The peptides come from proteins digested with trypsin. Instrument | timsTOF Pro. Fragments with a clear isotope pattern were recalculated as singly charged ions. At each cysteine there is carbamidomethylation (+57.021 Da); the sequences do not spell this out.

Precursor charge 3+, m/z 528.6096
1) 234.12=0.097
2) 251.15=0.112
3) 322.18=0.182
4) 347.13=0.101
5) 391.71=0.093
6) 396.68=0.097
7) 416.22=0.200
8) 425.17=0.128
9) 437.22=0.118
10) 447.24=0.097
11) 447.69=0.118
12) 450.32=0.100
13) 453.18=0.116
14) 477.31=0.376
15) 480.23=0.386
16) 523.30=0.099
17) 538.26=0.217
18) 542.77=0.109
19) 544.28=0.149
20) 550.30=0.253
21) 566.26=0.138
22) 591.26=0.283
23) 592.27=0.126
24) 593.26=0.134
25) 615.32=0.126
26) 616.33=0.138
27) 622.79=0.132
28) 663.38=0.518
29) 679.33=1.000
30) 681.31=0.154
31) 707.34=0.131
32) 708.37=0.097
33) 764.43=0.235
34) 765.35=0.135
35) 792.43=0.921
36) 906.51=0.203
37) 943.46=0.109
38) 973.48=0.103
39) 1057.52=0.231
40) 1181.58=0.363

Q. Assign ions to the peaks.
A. 251.15 = IH internal, 437.22 = IHAD internal, 477.31 = b4, 480.23 = y3, 591.26 = y4-NH3, 615.32 = y5-CH4SO, 622.79 = y10++, 663.38 = b6, 679.33 = y5, 764.43 = a7, 792.43 = b7

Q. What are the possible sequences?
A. LIIHADELAQM(ox)WK
Match probability: 0.98

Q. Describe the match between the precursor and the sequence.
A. With a calculated m/z of 528.6132, the error comes to -6.8 ppm.

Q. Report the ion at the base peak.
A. The annotation at m/z 679.33 is y5, which stands for the last 5 residues (AQMWK), charge 1+.

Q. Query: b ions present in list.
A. b4, b6 and b7.